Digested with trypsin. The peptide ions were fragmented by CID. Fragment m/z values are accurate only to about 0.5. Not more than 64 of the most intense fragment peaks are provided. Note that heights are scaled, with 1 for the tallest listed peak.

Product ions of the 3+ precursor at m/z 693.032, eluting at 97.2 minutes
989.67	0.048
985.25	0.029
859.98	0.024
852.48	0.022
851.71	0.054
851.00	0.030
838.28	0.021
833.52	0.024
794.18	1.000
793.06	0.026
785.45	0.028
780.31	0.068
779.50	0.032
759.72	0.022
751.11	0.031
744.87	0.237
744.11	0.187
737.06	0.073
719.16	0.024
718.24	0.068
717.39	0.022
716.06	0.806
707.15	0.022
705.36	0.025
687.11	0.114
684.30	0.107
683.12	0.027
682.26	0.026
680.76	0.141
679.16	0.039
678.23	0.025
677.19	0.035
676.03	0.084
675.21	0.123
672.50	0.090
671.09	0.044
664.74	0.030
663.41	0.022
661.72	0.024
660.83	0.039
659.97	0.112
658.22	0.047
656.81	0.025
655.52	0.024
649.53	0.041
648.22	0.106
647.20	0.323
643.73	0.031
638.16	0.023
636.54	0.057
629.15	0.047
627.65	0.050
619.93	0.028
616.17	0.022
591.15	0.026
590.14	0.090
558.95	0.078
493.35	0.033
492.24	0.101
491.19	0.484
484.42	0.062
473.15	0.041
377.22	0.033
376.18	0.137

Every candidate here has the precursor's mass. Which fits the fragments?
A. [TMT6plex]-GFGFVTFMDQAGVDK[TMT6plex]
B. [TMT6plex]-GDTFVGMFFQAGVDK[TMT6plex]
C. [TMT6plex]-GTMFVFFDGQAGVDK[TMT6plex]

[TMT6plex]-GFGFVTFMDQAGVDK[TMT6plex], option A. The counts of b and y ions that match are 12 for A, 8 for B and 7 for C.

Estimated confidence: very strong
Matched peaks: y1+ at 376.18 | y1+ M+1 at 377.22 | y2+ at 491.19 | y2+ M+1 at 492.24 | y3+ at 590.14 | y3+ M+1 at 591.15 | b4+ at 638.16 | y4+ at 647.20 | y4+ M+1 at 648.22 | b10++ at 680.76 | p-H2O+++ at 687.11 | b11++ at 716.06 | y5+ at 718.24 | b12++ at 744.11 | y12++ or b13++ at 794.18 | b6+ at 838.28 | b7+ at 985.25